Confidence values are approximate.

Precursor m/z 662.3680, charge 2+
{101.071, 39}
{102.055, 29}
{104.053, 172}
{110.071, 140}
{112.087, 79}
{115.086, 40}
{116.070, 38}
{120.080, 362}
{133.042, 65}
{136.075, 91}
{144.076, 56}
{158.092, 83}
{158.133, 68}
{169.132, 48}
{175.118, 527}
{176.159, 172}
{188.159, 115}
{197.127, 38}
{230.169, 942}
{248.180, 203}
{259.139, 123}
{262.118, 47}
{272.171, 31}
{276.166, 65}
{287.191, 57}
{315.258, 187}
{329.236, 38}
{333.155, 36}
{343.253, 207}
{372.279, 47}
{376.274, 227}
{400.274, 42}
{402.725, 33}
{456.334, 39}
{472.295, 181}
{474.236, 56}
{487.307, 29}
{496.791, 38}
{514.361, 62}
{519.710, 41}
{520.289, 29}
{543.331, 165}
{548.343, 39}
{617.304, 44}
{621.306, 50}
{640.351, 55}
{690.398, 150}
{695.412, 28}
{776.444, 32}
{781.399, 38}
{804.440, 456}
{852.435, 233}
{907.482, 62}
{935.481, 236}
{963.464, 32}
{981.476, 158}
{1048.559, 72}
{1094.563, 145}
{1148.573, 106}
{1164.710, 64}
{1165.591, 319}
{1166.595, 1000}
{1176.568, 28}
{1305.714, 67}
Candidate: (tmt)-LEAFNMLTR, probability 0.99
Precursor error: -0.4 ppm
Explained intensity: 56%
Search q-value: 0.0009
Order taken from the database: none
Fragment ions:
{101.071, 39} [unknown]
{102.055, 29} [E immonium]
{104.053, 172} [M immonium]
{110.071, 140} [unknown]
{112.087, 79} [R-NH3 immonium]
{115.086, 40} [unknown]
{116.070, 38} [unknown]
{120.080, 362} [F immonium]
{133.042, 65} [unknown]
{136.075, 91} [unknown]
{144.076, 56} [unknown]
{158.092, 83} [y1-NH3]
{158.133, 68} [unknown]
{169.132, 48} [unknown]
{175.118, 527} [y1]
{176.159, 172} [unknown]
{188.159, 115} [unknown]
{197.127, 38} [unknown]
{230.169, 942} [tag ion]
{248.180, 203} [unknown]
{259.139, 123} [y2-NH3]
{262.118, 47} [internal FN]
{272.171, 31} [unknown]
{276.166, 65} [y2]
{287.191, 57} [unknown]
{315.258, 187} [a1]
{329.236, 38} [unknown]
{333.155, 36} [internal AFN]
{343.253, 207} [b1]
{372.279, 47} [unknown]
{376.274, 227} [unknown]
{400.274, 42} [unknown]
{402.725, 33} [unknown]
{456.334, 39} [unknown]
{472.295, 181} [b2]
{474.236, 56} [unknown]
{487.307, 29} [unknown]
{496.791, 38} [unknown]
{514.361, 62} [unknown]
{519.710, 41} [unknown]
{520.289, 29} [y4]
{543.331, 165} [b3]
{548.343, 39} [unknown]
{617.304, 44} [y5-NH3]
{621.306, 50} [unknown]
{640.351, 55} [unknown]
{690.398, 150} [b4]
{695.412, 28} [unknown]
{776.444, 32} [a5]
{781.399, 38} [y6]
{804.440, 456} [b5]
{852.435, 233} [y7]
{907.482, 62} [a6]
{935.481, 236} [b6]
{963.464, 32} [y8-H2O]
{981.476, 158} [y8]
{1048.559, 72} [b7]
{1094.563, 145} [unknown]
{1148.573, 106} [unknown]
{1164.710, 64} [unknown]
{1165.591, 319} [unknown]
{1166.595, 1000} [unknown]
{1176.568, 28} [unknown]
{1305.714, 67} [unknown]

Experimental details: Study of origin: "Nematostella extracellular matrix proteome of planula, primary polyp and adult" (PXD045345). Material from Nematostella vectensis was analysed. Experimental condition: material: decellularized mesoglea (extracellular matrix). Cleavage enzyme: trypsin. Acquisition instrument: Q Exactive.